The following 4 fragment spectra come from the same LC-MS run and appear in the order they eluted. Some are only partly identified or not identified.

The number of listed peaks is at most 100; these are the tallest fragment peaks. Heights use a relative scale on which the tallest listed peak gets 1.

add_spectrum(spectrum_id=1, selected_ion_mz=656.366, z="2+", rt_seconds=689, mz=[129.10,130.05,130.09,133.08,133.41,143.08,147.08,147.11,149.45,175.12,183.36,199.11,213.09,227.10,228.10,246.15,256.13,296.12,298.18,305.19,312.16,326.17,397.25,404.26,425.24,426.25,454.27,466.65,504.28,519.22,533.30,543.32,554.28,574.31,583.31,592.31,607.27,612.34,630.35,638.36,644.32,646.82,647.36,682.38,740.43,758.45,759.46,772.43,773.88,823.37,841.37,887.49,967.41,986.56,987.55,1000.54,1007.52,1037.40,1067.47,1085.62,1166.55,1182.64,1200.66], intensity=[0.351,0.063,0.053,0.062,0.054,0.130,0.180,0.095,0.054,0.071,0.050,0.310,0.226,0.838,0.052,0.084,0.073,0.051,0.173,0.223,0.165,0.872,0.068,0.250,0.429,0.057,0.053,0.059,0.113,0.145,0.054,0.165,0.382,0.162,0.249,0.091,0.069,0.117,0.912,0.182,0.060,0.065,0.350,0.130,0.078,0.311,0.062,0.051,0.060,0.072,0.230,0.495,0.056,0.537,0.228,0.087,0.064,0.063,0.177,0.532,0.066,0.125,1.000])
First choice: not identified

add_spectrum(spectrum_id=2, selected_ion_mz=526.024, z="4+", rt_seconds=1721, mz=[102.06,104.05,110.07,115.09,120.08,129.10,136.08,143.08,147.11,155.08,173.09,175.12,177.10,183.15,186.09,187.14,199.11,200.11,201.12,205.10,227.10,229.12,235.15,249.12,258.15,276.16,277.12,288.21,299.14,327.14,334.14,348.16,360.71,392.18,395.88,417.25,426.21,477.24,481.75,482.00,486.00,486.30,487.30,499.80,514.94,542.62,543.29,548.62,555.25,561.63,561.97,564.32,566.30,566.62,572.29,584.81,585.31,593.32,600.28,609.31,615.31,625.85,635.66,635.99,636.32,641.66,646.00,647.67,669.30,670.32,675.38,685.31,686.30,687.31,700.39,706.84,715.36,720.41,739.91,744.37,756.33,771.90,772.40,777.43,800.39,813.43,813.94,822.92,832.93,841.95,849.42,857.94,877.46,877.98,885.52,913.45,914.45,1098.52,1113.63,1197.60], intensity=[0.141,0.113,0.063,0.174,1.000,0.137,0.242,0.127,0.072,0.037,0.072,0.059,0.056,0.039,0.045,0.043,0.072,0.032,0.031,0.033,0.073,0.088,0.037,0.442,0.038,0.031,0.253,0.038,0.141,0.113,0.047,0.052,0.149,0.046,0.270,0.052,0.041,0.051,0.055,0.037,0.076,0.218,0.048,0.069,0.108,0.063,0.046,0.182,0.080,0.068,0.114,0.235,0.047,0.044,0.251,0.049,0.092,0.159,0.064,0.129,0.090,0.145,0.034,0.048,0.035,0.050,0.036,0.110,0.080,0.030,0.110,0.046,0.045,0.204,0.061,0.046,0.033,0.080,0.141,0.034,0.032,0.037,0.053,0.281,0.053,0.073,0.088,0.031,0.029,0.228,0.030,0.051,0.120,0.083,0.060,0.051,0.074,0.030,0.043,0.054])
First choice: FEAAGFEVHDLGKDVPLEK [99%]
Annotation: 102.06 [imm(E)]; 110.07 [imm(H)]; 120.08 [imm(F)]; 129.10 [y1-18]; 147.11 [y1]; 200.11 [int. AAG]; 249.12 [a2]; 258.15 [y2-18]; 276.16 [y2]; 277.12 [b2]; 334.14 [int. GFE]; 348.16 [b3]; 486.30 [y4]; 499.80 [y9^2+]; 542.62 [y14^3+]; 561.63 [y15^3+]; 561.97 [y15^3+ isotope]; 585.31 [y16^3+]; 609.31 [b17^3+]; 625.85 [y11^2+]; 675.38 [y12^2+]; 700.39 [y6]; 739.91 [y13^2+]; 813.43 [y14^2+]; 813.94 [y14^2+ isotope]; 832.93 [y15-18^2+]; 841.95 [y15^2+]; 877.46 [y16^2+]; 885.52 [y8]; 913.45 [b17^2+]; 1113.63 [y10]

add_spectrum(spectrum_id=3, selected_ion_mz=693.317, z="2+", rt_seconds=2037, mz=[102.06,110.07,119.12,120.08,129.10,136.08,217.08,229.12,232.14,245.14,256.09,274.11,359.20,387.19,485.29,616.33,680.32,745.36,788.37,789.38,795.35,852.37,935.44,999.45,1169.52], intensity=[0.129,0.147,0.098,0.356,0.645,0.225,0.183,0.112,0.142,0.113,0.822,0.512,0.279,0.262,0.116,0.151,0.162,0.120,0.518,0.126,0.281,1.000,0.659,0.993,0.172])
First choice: DTGLFGDM[+15.9949]AMVGR [50%]; or DTGLFGDMAM[+15.9949]VGR [45%]
Annotation, taking the likeliest candidate: 120.08 [imm(F)]; 217.08 [b2]; 232.14 [y2]; 256.09 [b3-18]; 274.11 [b3]; 359.20 [a4]; 387.19 [b4]; 616.33 [y6-64]; 680.32 [y6]; 795.35 [y7]; 852.37 [y8]; 935.44 [y9-64]; 999.45 [y9]

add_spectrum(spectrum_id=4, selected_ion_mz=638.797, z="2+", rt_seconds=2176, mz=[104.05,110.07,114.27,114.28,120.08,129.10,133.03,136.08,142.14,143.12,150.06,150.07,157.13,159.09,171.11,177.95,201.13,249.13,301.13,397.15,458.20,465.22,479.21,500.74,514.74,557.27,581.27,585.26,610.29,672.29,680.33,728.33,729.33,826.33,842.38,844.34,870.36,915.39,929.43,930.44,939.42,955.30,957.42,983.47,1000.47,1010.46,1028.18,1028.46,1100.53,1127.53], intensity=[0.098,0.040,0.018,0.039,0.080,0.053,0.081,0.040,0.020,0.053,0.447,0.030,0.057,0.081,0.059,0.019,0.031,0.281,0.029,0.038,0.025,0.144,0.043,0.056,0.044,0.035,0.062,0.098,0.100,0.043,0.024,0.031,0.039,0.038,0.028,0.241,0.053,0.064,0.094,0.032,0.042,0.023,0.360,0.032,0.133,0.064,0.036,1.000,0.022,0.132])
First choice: GGWFHSGDLAVM [99%]
Annotation: 104.05 [imm(M)]; 110.07 [imm(H)]; 120.08 [imm(F)]; 143.12 [int. AV-28]; 150.06 [y1]; 159.09 [imm(W)]; 171.11 [int. AV]; 249.13 [y2]; 301.13 [b3]; 397.15 [int. HSGD]; 479.21 [b9^2+]; 514.74 [b10^2+]; 557.27 [a5]; 585.26 [b5]; 610.29 [y11^2+]; 672.29 [b6]; 826.33 [b8-18]; 844.34 [b8]; 929.43 [a9]; 939.42 [b9-18]; 957.42 [b9]; 1000.47 [a10]; 1028.46 [b10]; 1127.53 [b11]

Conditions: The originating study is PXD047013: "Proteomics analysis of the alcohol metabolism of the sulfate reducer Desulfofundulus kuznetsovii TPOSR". Taxonomy: Desulfofundulus sp. TPOSR. Sample conditions: strain: TPOSR (DSM 110707); genome: GCF_011393055.1; material: cells; treatment: methanol (20 mM) as electron donor; time: mid-exponential phase. Proteins were subjected to digestion with trypsin. Spectra from Orbitrap Exploris 480, fragmentation method HCD.